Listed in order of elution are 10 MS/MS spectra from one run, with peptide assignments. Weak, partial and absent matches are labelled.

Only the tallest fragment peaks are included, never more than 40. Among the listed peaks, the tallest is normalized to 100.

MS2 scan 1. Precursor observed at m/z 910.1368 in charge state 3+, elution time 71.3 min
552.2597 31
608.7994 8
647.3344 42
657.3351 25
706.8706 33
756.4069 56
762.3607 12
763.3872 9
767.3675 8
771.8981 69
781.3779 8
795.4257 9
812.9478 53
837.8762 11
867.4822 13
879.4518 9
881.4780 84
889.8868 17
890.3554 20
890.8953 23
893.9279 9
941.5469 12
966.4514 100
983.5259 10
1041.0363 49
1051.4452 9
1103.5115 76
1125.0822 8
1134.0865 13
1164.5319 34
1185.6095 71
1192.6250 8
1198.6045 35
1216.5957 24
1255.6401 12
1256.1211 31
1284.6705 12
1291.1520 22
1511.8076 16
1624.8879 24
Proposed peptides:
  SKELLVRDEDVQVLHGFDSVENAK as its M+1 isotope, probability 99%
Mods: none
Order not shown by the fragments: S1-D8, E9-D10, G16-F17, S19-V20
Peak assignments: 552.2597 = y10 2+; 608.7994 = y11 2+; 647.3344 = y6; 706.8706 = b12 2+; 756.4069 = b13 2+; 762.3607 = y7; 763.3872 = y14-NH3 2+; 771.8981 = y14 2+; 812.9478 = b14 2+; 881.4780 = b15 2+; 893.9279 = y16 2+; 941.5469 = b8; 966.4514 = y9; 983.5259 = b17 2+; 1041.0363 = b18 2+; 1103.5115 = y10; 1125.0822 = b20-H2O 2+; 1134.0865 = b20 2+; 1185.6095 = b10; 1198.6045 = b21 2+; 1216.5957 = y11; 1255.6401 = b22 2+; 1284.6705 = b11; 1291.1520 = b23 2+; 1511.8076 = b13; 1624.8879 = b14

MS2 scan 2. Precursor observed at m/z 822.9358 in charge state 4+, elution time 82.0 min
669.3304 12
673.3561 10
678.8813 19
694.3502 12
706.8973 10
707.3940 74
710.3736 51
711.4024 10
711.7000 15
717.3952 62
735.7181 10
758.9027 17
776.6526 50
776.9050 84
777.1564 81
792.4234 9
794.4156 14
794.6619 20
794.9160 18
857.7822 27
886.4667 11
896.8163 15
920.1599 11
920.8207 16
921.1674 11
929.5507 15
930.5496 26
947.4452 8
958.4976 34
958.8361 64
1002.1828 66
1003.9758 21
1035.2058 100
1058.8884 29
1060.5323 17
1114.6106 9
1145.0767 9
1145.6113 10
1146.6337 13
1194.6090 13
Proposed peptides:
  IAVMDAALEIKKPEFDTNLKIDDPTMIQK as its M+1 isotope, probability 90%
Mods: none
Order not shown by the fragments: A6-K11, K12-D16, T17-K20, P24-K29
Peak assignments: 711.7000 = y18 3+; 717.3952 = y6; 758.9027 = y13 2+; 776.6526 = y27 4+; 776.9050 = y27 4+ M+1; 777.1564 = y27 4+ M+2; 794.4156 = y28 4+; 794.6619 = y28 4+ M+1; 794.9160 = y28 4+ M+2; 857.7822 = b23 3+; 886.4667 = b16 2+; 920.1599 = y24 3+; 947.4452 = y8; 958.4976 = y25 3+; 958.8361 = y25 3+ M+1; 1002.1828 = y26 3+; 1035.2058 = y27 3+; 1058.8884 = y28 3+; 1060.5323 = y9; 1114.6106 = b20 2+

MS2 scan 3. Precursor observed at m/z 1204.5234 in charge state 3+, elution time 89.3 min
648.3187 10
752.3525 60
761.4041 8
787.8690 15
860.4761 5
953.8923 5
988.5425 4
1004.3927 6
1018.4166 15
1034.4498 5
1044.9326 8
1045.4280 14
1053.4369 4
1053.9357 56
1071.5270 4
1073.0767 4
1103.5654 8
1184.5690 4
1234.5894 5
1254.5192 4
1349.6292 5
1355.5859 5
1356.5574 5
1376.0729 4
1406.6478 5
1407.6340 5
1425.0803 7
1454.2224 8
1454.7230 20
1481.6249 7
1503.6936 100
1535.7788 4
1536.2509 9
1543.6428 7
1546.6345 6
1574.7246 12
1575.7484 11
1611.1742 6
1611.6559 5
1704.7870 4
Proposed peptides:
  VYVSGGGCHGFQYGMSFEEAPGDMDQVIEESGVK as its M+2 isotope, probability 90%
Mods: none
Order not shown by the fragments: V1-Y13, G14-M15, S16-E18, E29-K34
Peak assignments: 648.3187 = y6; 752.3525 = y14 2+; 761.4041 = y7; 787.8690 = y15 2+; 860.4761 = y8; 953.8923 = b18 2+; 988.5425 = y9; 1018.4166 = b19 2+; 1044.9326 = b20-H2O 2+; 1045.4280 = b20-NH3 2+; 1053.9357 = b20 2+; 1103.5654 = y10; 1234.5894 = y11; 1349.6292 = y12; 1355.5859 = b13; 1406.6478 = y13; 1425.0803 = b27 2+; 1481.6249 = b28 2+; 1503.6936 = y14; 1543.6428 = b15; 1574.7246 = y15

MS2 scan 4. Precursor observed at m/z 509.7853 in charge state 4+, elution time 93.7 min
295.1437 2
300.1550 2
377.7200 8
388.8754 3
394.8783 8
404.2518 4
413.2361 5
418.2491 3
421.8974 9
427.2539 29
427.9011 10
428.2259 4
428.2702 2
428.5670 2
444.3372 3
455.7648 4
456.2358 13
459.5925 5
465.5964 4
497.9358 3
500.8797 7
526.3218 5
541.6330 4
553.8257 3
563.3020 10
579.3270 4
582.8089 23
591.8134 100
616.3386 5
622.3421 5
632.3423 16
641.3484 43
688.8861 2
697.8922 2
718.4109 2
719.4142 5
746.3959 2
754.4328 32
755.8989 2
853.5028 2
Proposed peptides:
  LGELIDLVGTIGLGDKEHR as its M+1 isotope, probability 99%
Mods: none
Order not shown by the fragments: L1-G2, T10-I11, G12-R19
Peak assignments: 300.1550 = b3; 394.8783 = y11 3+; 413.2361 = b4; 427.9011 = y12 3+; 456.2358 = y8 2+; 465.5964 = y13 3+; 526.3218 = b5; 541.6330 = y15 3+; 563.3020 = y10 2+; 579.3270 = y16 3+; 582.8089 = y11-H2O 2+; 591.8134 = y11 2+; 622.3421 = y17 3+; 632.3423 = y12-H2O 2+; 641.3484 = b6; 688.8861 = y13-H2O 2+; 697.8922 = y13 2+; 746.3959 = y14-H2O 2+; 754.4328 = b7; 853.5028 = b8

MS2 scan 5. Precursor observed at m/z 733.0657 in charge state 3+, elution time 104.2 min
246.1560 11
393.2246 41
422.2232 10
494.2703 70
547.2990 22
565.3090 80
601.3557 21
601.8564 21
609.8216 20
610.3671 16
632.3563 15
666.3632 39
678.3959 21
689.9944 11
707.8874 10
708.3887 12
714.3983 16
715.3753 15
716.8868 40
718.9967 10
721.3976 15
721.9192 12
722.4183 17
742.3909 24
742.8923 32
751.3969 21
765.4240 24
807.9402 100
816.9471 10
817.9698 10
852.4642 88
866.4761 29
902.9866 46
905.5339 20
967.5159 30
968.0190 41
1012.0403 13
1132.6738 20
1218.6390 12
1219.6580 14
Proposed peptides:
  PIETPEGPNIGLITSLATFAR, probability 90%
Mods: none
Error: -1.7 ppm
Order not shown by the fragments: P1-L12, A20-R21
Peak assignments: 246.1560 = y2; 393.2246 = y3; 494.2703 = y4; 547.2990 = y5-H2O; 565.3090 = y5; 678.3959 = y6; 765.4240 = y7; 866.4761 = y8; 1218.6390 = b12

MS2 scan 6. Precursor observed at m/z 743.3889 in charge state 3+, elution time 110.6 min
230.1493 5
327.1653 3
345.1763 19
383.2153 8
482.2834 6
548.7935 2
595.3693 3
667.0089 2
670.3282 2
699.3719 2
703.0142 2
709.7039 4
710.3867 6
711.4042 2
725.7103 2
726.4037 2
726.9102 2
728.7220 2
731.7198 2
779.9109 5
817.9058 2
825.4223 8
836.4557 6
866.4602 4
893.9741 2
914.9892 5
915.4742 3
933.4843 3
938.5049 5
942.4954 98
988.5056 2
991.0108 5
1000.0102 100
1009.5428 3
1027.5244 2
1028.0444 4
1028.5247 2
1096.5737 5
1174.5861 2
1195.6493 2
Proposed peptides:
  TKDPDISYIVSALDN[+0.9840]LVAHR, probability 99%
Mods: deamidation on N15
Error: -1.6 ppm
Order not shown by the fragments: S7-I9, A18-H19
Peak assignments: 230.1493 = b2; 327.1653 = b3-H2O; 345.1763 = b3; 383.2153 = y3; 482.2834 = y4; 548.7935 = y10 2+; 595.3693 = y5; 667.0089 = y18 3+; 709.7039 = y19 3+; 710.3867 = y6; 779.9109 = y14 2+; 825.4223 = y7; 836.4557 = y15 2+; 893.9741 = y16 2+; 933.4843 = y17-H2O 2+; 938.5049 = y8; 942.4954 = y17 2+; 991.0108 = y18-H2O 2+; 1000.0102 = y18 2+; 1009.5428 = y9; 1027.5244 = b19 2+; 1096.5737 = y10; 1195.6493 = y11

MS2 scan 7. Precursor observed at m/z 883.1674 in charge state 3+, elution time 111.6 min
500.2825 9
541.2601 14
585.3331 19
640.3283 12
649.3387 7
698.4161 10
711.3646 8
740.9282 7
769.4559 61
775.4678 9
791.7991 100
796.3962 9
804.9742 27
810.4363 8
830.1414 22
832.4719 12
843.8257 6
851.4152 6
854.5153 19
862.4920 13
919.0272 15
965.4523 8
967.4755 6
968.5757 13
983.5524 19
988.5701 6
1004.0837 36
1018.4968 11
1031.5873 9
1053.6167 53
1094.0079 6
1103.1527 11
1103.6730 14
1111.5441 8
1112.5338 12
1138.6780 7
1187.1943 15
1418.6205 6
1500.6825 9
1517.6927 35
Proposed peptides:
  ASDPAVVAVLDKLREVEGVIPALER as its M+1 isotope, probability 99%
Mods: none
Order not shown by the fragments: A1-S2, L13-V16, G18-V19, P21-R25
Peak assignments: 541.2601 = b6; 585.3331 = y5; 640.3283 = b7; 698.4161 = y6; 711.3646 = b8; 740.9282 = y13 2+; 791.7991 = y22 3+; 804.9742 = y14 2+; 810.4363 = b9; 830.1414 = y23 3+; 832.4719 = b16 2+; 854.5153 = y8; 862.4920 = y15 2+; 919.0272 = y16 2+; 968.5757 = y17 2+; 983.5524 = y9; 1004.0837 = y18 2+; 1031.5873 = b20 2+; 1053.6167 = y19 2+; 1103.1527 = y20 2+; 1138.6780 = y21 2+; 1187.1943 = y22 2+

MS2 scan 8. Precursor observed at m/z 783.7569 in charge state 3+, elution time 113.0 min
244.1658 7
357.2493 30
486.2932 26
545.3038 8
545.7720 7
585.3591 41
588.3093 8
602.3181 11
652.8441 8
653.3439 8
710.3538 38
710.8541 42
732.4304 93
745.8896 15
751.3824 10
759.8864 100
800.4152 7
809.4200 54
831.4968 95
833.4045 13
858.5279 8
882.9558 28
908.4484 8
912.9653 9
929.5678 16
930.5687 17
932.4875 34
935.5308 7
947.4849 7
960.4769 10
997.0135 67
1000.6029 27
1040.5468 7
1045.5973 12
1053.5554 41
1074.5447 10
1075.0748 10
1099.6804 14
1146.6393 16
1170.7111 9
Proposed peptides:
  VGITDFAQ[+0.9840]KEITDVVFVELPK, probability 90%
Mods: deamidation on Q8
Error: -1.1 ppm
Order not shown by the fragments: V1-I3, T4-Q8, K9-E10, P20-K21
Peak assignments: 244.1658 = y2; 357.2493 = y3; 486.2932 = y4; 545.7720 = b10 2+; 585.3591 = y5; 602.3181 = b11 2+; 652.8441 = b12 2+; 653.3439 = b12 2+ M+1; 710.3538 = b13 2+; 710.8541 = b13 2+ M+1; 732.4304 = y6; 751.3824 = b14-NH3 2+; 759.8864 = b14 2+; 800.4152 = b15-H2O 2+; 809.4200 = b15 2+; 831.4968 = y7; 833.4045 = b8; 882.9558 = b16 2+; 930.5687 = y8; 932.4875 = b17 2+; 997.0135 = b18 2+; 1040.5468 = y18 2+; 1045.5973 = y9; 1053.5554 = b19 2+; 1146.6393 = y10

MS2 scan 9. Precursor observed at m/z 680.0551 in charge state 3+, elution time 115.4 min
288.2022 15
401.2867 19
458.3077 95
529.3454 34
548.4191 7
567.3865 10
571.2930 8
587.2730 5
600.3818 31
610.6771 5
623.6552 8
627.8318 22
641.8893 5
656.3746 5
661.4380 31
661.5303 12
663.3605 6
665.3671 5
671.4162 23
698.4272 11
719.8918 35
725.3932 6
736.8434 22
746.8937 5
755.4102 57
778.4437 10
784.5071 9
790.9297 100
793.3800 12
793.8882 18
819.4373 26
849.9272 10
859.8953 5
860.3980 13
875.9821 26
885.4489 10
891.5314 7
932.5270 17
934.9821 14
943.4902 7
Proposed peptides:
  KLDENQ[+0.9840]IDAIILAAAGLIR, probability 60%
  KLDEN[+0.9840]QIDAIILAAAGLIR, probability 35%
Peak assignments (best match): 288.2022 = y2; 401.2867 = y3; 458.3077 = y4; 529.3454 = y5; 571.2930 = b10 2+; 600.3818 = y6; 627.8318 = b11 2+; 671.4162 = y7; 719.8918 = b13 2+; 746.8937 = b14-NH3 2+; 755.4102 = b14 2+; 784.5071 = y8; 790.9297 = b15 2+; 819.4373 = b16 2+; 875.9821 = b17 2+; 932.5270 = b18 2+

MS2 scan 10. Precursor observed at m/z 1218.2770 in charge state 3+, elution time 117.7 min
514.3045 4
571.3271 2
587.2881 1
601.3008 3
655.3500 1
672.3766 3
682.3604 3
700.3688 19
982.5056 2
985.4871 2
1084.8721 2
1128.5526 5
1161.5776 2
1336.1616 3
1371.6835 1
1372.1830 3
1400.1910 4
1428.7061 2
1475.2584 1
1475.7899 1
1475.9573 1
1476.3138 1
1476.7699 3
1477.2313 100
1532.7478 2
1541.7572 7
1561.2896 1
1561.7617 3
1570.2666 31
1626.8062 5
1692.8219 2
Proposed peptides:
  AVVMLGEPGGAYEEQ[+0.9840]VADLITSGGFDKPVAAFISGR, probability 40%
Peak assignments: 514.3045 = b5; 571.3271 = b6; 672.3766 = a7; 682.3604 = b7-H2O; 700.3688 = b7; 982.5056 = b11; 1128.5526 = y33 3+; 1161.5776 = y34 3+; 1336.1616 = y25 2+; 1371.6835 = y26 2+; 1372.1830 = y26 2+ M+1; 1400.1910 = y27 2+; 1428.7061 = y28 2+; 1477.2313 = y29 2+; 1532.7478 = y30-H2O 2+; 1541.7572 = y30 2+; 1561.7617 = y31-NH3 2+; 1570.2666 = y31 2+; 1626.8062 = y32 2+

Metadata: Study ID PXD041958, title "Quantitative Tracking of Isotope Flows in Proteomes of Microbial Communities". For digestion, trypsin was used. Instrument used: LTQ Orbitrap Velos. Fragmentation used: CID.